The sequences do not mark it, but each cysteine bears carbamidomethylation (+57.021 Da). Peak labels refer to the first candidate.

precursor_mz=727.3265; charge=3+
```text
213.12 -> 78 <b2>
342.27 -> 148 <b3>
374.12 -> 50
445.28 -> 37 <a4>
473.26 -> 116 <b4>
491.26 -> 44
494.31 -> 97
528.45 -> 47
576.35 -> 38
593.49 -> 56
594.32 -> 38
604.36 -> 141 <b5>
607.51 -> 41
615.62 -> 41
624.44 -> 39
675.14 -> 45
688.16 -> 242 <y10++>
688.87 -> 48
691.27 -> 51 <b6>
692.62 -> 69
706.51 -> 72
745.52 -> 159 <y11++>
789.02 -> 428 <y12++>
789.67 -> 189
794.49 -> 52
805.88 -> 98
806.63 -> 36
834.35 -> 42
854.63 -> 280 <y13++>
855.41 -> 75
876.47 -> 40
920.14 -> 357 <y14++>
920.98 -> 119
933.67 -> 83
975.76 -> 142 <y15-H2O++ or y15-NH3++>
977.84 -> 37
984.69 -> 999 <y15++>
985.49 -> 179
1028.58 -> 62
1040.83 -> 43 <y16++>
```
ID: VIEMMSDPDWWTDVYHR
Confidence: 0.99
Other candidates: n/a
Chemical formula: C98H138N24O29S2; Calculated mass: 2178.9503 Da; Mass error: +3.4 ppm; Intensity explained: 65%; Cleavages seen: 7 of 16; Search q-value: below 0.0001; Protein: DUF2505 domain-containing protein (L860_03615, A0A9X5LUC2); Location: 16-32; Protein's organism: Cutibacterium granulosum; Neutral mass: 2178.958 Da; Residues whose order the peaks leave open: P8-R17

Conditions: The sample under study is from Cutibacterium granulosum DSM 20700. The proteins underwent trypsin digestion. How were the spectra acquired? On Orbitrap Fusion Lumos, using CID. Expect fragment mass errors of up to 0.5 m/z.